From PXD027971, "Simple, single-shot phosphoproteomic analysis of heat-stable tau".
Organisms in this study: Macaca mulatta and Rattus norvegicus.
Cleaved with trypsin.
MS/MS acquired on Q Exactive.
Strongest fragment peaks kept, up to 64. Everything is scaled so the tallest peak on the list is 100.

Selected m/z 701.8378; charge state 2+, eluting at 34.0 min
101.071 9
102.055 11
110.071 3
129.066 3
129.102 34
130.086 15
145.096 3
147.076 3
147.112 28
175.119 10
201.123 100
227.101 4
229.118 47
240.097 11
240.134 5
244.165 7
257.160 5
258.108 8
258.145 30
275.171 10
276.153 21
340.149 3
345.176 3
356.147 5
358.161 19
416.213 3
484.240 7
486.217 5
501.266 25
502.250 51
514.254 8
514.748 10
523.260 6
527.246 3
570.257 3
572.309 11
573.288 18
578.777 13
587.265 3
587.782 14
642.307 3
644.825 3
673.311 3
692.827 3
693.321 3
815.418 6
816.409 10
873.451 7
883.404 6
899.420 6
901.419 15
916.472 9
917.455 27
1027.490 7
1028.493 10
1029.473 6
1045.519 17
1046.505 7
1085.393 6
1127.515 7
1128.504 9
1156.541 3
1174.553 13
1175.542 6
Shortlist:
1. DLEQTDKAPEQ[+0.9840]K: 60%
Fragment assignments: 101.071 [Imm-Q], 102.055 [Imm-E], 129.102 [y1-H2O], 130.086 [y1-NH3], 147.112 [y1], 201.123 [a2], 227.101 [internal PE], 229.118 [b2], 240.097 [internal EQ-H2O], 258.108 [internal EQ], 258.145 [y2-H2O], 276.153 [y2], 340.149 [b3-H2O], 345.176 [internal TDK], 356.147 [internal PEQ[+0.9840]], 358.161 [b3], 416.213 [internal TDKA], 484.240 [y4-H2O], 486.217 [b4], 502.250 [y4], 514.254 [y9-H2O++], 514.748 [y9-NH3++], 523.260 [y9++], 573.288 [y5], 578.777 [y10-H2O++], 587.265 [b5], 587.782 [y10++], 692.827 [prec-H2O++], 693.321 [prec-NH3++], 816.409 [y7], 883.404 [b8-H2O], 901.419 [b8], 917.455 [y8], 1028.493 [y9-NH3], 1045.519 [y9], 1127.515 [b10], 1156.541 [y10-H2O], 1174.553 [y10]